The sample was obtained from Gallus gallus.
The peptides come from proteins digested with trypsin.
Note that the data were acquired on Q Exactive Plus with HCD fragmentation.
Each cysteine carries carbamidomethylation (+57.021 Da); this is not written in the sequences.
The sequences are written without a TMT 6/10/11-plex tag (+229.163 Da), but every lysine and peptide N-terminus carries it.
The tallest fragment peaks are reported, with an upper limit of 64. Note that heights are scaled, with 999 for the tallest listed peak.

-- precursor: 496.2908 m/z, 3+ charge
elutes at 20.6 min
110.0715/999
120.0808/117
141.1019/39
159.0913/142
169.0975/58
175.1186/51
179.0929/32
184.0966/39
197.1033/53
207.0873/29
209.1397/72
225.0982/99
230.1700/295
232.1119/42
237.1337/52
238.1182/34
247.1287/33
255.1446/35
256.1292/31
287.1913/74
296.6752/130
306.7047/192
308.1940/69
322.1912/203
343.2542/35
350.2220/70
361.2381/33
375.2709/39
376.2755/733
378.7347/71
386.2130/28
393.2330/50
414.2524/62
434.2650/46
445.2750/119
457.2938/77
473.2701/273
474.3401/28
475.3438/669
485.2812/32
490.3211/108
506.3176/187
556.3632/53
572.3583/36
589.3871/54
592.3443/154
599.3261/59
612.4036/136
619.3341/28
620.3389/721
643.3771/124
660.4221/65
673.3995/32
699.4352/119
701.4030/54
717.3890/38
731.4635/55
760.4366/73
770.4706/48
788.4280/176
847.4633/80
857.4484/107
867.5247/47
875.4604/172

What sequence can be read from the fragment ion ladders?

Precursor m/z 496.2908 at 3+ works out to 1485.851 Da neutral mass.

y ladder (C-terminus first), start = water + proton (19.018):
y1 376.2755: +357.2577 = K(+229.16)
y2 475.3438: +99.0683 = V
y3 612.4036: +137.0598 = H
y4 699.4352: +87.0316 = S
y5 770.4706: +71.0354 = A
y6 867.5247: +97.0541 = P
Difference between MH+ and the last y ion: 619.33 = residues left unassigned

Stepping through the b ions from the N-terminus, beginning from a proton (1.007):
b1 287.1913: +286.1840 = G with the terminal +229.16
b2 473.2701: +186.0788 = W
b3 620.3389: +147.0688 = F
b4 717.3890: +97.0501 = P
b5 788.4280: +71.0390 = A
b6 875.4604: +87.0324 = S
Subtract the last b ion from the whole peptide (MH+, less water): 593.39 = residues left unassigned

The peptide in the match is GWFPASHVK, at 1485.850 Da by calculation.

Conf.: high
What each peak is:
mz,ion
110.07,immonium H
120.08,immonium F
141.10,int. PA-CO
159.09,immonium W
169.10,int. PA
197.10,int. SH-CO
207.09,int. SH-H2O
209.14,int. HV-CO
225.10,int. SH
230.17,intact tag
237.13,int. HV
238.12,int. PAS-H2O
256.13,int. PAS
287.19,b1
306.70,y3(2+)
350.22,y4(2+)
376.28,y1
434.27,y6(2+)
445.28,a2
473.27,b2
475.34,y2
592.34,a3
612.40,y3
620.34,b3
699.44,y4
717.39,b4
760.44,a5
770.47,y5
788.43,b5
847.46,a6
857.45,b6-H2O
867.52,y6
875.46,b6
Probable co-eluting peptide: ITQEWNVNPR [z=3] - y1 175.12, y3 386.21, y4 485.28, b3 572.36, y5 599.33, b4 701.40